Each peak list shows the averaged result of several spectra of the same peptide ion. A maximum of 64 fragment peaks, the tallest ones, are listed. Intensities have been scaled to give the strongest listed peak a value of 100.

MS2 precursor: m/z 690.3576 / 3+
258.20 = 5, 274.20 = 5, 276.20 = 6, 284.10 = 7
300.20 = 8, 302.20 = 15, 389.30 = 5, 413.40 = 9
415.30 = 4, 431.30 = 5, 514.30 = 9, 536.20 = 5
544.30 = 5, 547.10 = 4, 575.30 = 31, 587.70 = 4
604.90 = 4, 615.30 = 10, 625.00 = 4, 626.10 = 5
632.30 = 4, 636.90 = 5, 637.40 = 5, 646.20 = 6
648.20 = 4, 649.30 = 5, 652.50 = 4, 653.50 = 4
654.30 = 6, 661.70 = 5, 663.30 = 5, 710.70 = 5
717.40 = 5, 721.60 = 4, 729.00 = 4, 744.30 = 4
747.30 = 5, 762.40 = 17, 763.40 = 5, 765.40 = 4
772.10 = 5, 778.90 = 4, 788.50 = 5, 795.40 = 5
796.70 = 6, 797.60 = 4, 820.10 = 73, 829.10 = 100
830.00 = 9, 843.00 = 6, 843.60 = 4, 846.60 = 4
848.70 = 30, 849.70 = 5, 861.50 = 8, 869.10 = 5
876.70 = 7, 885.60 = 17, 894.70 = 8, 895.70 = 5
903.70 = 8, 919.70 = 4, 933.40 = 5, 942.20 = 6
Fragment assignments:
b3	300.20
b4	413.40
y4	514.30
y5	615.30
y11^2	637.40
y6	762.40
y6 M+1	763.40
y15-H2O^2	820.10
y15^2	829.10
y7	861.50
y16^2	885.60
Best match: GEILPGNDADLLVM(ox)TPELR
Conf.: 0.99
Mods: oxidation on M14
Molecular formula: C89H149N23O31S
Share of listed intensity explained: 44%
Backbone bonds with an ion: 7 of 18
Taxon: Escherichia coli
Order taken from the database: G1-I3, P5-D8, A9-L12, P16-R19

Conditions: Sample: Escherichia coli. Fragmentation | CID. Fragment masses are of low resolution, good to about 0.5 m/z.